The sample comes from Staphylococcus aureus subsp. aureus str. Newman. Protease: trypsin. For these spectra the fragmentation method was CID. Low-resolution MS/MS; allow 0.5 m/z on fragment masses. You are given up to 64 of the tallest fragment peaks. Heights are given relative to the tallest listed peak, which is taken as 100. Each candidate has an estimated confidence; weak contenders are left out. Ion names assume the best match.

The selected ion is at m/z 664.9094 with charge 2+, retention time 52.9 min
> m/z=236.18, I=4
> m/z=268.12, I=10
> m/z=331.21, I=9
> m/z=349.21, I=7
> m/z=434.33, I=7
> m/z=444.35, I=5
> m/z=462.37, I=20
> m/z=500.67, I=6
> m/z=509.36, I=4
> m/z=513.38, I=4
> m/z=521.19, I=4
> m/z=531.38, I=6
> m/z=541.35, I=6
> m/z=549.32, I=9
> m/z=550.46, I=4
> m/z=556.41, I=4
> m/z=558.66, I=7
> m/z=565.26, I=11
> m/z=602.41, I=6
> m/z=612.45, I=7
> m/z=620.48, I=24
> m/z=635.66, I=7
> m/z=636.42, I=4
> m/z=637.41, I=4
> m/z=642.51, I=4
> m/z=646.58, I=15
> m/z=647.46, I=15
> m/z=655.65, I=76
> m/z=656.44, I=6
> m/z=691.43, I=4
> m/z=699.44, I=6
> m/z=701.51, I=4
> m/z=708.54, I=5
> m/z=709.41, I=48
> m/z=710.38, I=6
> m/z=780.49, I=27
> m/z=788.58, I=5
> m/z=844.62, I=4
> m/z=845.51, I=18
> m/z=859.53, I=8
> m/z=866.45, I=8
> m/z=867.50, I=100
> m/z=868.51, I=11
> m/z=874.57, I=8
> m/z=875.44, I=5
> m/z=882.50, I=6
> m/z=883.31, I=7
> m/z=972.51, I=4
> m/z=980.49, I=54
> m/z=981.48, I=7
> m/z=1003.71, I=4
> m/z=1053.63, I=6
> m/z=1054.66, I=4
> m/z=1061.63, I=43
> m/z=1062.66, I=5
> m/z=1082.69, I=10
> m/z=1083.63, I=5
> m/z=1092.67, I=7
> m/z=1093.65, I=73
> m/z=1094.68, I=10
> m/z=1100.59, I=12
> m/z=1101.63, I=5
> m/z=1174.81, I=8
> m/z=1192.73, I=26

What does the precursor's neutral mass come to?
A neutral mass of 1327.804 Da follows from (m/z − 1.00728) × 2.

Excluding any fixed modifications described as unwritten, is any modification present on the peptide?
Yes. Mods: a heavy SILAC label on K1 and a heavy SILAC label on K13.

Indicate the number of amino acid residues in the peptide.
It contains 13 residues.

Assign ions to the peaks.
y(2): 268.12
y(5): 541.35
y(6): 612.45
y(7): 709.41
y(8): 780.49
y(9): 867.50
y(10): 980.49
y(11): 1093.65
y(12): 1192.73
b(2): 236.18
b(3): 349.21
b(4): 462.37
b(5): 549.32
b(6): 620.48
b(8): 788.58
b(11): 1061.63
b(12): 1174.81
y(7)-H2O: 691.43
b(3)-H2O: 331.21
b(4)-H2O: 444.35
b(5)-H2O: 531.38
b(6)-H2O: 602.41
b(7)-H2O: 699.44
parent-H2O(2+): 655.65
b(5) iso1: 550.46
y(7) iso1: 710.38
y(9) iso1: 868.51
y(10) iso1: 981.48
b(11) iso1: 1062.66
y(11) iso1: 1094.68

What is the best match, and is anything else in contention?
K(+8)VLISAPATGDLK(+8) (0.99)

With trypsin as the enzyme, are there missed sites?
None were missed.

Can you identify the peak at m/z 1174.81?
It is b(12) at m/z 1174.81: the first 12 residues (KVLISAPATGDL), charge 1+.

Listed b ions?
b2, b3, b4, b5, b6, b8, b11 and b12.

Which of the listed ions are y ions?
y2, y5, y6, y7, y8, y9, y10, y11 and y12.